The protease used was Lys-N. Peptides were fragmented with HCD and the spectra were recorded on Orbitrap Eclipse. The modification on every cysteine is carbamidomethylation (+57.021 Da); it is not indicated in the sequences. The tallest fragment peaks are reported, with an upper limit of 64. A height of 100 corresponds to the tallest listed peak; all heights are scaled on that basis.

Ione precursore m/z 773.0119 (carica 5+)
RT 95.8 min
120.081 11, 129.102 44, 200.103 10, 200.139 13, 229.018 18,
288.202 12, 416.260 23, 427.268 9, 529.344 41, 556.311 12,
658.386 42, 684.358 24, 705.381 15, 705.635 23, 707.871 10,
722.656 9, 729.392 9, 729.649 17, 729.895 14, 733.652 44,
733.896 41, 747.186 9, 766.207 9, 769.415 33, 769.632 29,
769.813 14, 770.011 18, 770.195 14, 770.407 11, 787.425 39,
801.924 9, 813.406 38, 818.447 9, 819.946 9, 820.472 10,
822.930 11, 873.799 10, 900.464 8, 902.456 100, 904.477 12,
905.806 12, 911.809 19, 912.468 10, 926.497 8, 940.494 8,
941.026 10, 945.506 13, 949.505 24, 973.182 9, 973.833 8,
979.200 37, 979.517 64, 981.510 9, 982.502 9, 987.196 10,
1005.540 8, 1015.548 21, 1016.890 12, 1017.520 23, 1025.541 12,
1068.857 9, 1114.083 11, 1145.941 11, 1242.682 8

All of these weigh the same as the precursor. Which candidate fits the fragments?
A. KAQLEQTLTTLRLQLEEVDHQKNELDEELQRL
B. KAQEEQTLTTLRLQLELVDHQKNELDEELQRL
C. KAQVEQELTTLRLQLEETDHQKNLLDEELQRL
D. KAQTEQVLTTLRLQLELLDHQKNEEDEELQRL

Best fit: C
Matched b and y ions by option: 11 for A, 11 for B, 26 for C and 10 for D.

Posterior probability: 0.99
Assignments: 200.103 is int(AQ); 200.139 is b2; 288.202 is y2; 416.260 is y3; 427.268 is b4; 529.344 is y4; 556.311 is b5; 658.386 is y5; 684.358 is b6; 769.415 is parent-H2O^5; 770.407 is y6-NH3; 787.425 is y6; 813.406 is b7; 818.447 is y13++; 819.946 is b14++; 873.799 is b22+++; 902.456 is y7; 911.809 is b23+++; 926.497 is b8; 941.026 is b16++; 945.506 is y23+++; 949.505 is b24+++; 979.200 is y24+++; 982.502 is y16-NH3++; 987.196 is b25+++; 1005.540 is b17++; 1015.548 is y8; 1016.890 is y25+++; 1025.541 is b26+++; 1242.682 is y10